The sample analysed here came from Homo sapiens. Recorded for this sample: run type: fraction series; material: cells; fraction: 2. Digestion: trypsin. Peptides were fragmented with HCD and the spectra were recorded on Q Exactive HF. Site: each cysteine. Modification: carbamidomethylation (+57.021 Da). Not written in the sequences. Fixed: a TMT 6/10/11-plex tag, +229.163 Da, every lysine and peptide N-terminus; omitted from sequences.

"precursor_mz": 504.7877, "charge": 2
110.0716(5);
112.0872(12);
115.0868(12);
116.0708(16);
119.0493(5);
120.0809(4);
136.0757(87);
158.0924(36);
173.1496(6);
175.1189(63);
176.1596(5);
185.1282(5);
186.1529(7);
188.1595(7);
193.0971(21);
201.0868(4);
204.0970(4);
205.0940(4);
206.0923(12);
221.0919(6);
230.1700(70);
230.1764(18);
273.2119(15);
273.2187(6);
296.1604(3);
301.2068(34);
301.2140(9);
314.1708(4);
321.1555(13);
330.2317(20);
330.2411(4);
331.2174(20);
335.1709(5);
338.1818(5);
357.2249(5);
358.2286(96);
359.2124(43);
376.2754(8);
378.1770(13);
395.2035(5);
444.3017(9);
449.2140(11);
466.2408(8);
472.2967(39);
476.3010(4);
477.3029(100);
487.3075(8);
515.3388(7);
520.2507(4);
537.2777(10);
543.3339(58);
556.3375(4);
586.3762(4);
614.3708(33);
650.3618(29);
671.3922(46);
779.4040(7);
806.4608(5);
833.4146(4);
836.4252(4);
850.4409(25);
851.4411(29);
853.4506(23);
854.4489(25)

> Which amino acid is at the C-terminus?
Arginine, written R.

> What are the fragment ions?
| m/z | ion |
|---|---|
| 175.1189 | y1 +R |
| 338.1818 | y2 +Y |
| 395.2035 | y3 +G |
| 466.2408 | y4 +A |
| 537.2777 | y5 +A |
| 650.3618 | y6 +L |
| 359.2124 | b1 +E |
| 472.2967 | b2 +L |
| 543.3339 | b3 +A |
| 614.3708 | b4 +A |
| 671.3922 | b5 +G |
| 158.0924 | y1-NH3 |
| 321.1555 | y2-NH3 |
| 378.1770 | y3-NH3 |
| 449.2140 | y4-NH3 |
| 520.2507 | y5-NH3 |
| 331.2174 | a1 |
| 444.3017 | a2 |
| 515.3388 | a3 |
| 586.3762 | a4 |
| 185.1282 | int. LA |
| 193.0971 | int. GY-CO |
| 221.0919 | int. GY |
| 112.0872 | Imm-R-NH3 |
| 136.0757 | Imm-Y |
| 230.1700 | cleaved tag |

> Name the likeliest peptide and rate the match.
ELAAGYR
Probability: 0.99

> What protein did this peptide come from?
Carboxypeptidase D (CPD, O75976), residues 155 to 161.

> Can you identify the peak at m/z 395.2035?
That's y3 at m/z 395.2035, in other words the last 3 residues (GYR), charge 1+.